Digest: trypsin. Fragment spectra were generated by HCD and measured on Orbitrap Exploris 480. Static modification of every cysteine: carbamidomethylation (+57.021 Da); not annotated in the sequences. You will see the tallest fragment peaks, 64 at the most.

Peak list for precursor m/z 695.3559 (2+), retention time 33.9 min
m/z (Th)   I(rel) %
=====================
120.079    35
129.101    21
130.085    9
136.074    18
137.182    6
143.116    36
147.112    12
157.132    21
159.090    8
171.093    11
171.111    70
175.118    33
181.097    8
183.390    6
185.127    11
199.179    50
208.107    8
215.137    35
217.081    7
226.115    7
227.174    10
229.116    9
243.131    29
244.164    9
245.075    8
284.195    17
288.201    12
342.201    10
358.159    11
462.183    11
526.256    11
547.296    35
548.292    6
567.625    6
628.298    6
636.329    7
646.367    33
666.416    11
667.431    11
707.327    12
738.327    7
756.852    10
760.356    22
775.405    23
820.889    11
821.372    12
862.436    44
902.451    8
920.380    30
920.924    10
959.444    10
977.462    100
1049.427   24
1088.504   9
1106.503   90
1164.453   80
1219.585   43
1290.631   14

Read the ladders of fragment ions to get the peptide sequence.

The precursor, m/z 695.3559 with charge state 2+, has neutral mass 1388.697 Da.

The y series goes from the C-terminus, and its starting value is water plus a proton (19.018):
y1 175.118: +156.100 = R
y2 288.201: +113.083 = L/I
y4 547.296: +259.095 = a gap consistent with C(+57.02) + V, or M + Q
y5 646.367: +99.071 = V
y6 775.405: +129.038 = E
y7 862.436: +87.031 = S
y8 977.462: +115.026 = D
y9 1106.503: +129.041 = E
y10 1219.585: +113.082 = L/I
y11 1290.631: +71.046 = A
Gap from the last y ion to MH+: 99.07 = V

Beginning at a proton (1.007), read the b ions from the N-terminus:
b2 171.111: +170.104 = a gap consistent with A + V, or G + L/I
b3 284.195: +113.084 = L/I

Together the steps give VALEDSEV<gap 259.095>LR, with each open stretch written as its mass. L stands for leucine or isoleucine, which have the same mass.

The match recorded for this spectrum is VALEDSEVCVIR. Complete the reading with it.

259.095 Da is C[Carbamidomethyl]V, whose residues add up to 259.099.
Its calculated mass is 1388.697 Da, and the precursor gives 1388.697.

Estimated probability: 99%
Fragment ions:
977.46: y8
1106.50: y9
171.11: b2
862.44: y7
1219.59: y10
143.12: a2
547.30: y4
215.14: int LE-CO
175.12: y1
646.37: y5
243.13: int LE
775.41: y6
157.13: int AL-CO
284.20: b3
1290.63: y11
288.20: y2
185.13: int AL
358.16: int LED
959.44: y8-H2O
229.12: int EV
245.08: int ED
217.08: int SE